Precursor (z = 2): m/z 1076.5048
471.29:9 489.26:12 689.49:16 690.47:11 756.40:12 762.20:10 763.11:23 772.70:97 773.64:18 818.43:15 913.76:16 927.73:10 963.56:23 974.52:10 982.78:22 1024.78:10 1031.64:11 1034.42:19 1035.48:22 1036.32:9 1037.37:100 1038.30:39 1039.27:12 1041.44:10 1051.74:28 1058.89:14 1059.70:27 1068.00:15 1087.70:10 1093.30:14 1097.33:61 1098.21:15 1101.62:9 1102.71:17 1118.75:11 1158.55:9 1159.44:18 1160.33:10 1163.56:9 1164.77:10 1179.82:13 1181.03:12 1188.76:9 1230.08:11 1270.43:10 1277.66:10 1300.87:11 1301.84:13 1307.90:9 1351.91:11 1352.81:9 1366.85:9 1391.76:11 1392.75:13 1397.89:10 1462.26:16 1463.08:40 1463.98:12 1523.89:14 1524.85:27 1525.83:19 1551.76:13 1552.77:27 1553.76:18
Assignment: QVFLLC[Carbamidomethyl]NNESEESLQEGR - very likely
Chemical formula: C89H142N26O34S
Theoretical neutral mass: 2150.9902 Da
Matched intensity: 12%
Source protein: S1 motif domain-containing protein (CHLRE_09g403182v5, A0A2K3DF59)
Location: 1302-1319
Precursor neutral mass: 2150.995 Da
Residues whose order the peaks leave open: Q1-L5, S10-E11, S13-L14, Q15-R18
Marked peaks:
y4	489.26
y6	689.49
y7	818.43
y9	1034.42
y10	1163.56
y11	1277.66
y12	1391.76
y13	1551.76
b9	1118.75
b9-NH3	1101.62
b4-NH3 or y4-H2O	471.29

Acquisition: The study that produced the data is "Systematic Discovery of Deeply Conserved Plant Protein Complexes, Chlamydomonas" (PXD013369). The specimen is from Chlamydomonas reinhardtii. Sample conditions: run type: fraction series; strain: UTEX 2337 (cell wall-less); material: whole cells; extract: nuclear extract (CelLytic PN kit); method: size exclusion fractionation (BioSep-SEC-s4000), Orbitrap Fusion; fraction: 27. Enzyme: trypsin. Fragments were measured at unit resolution, so match them within 0.5 m/z.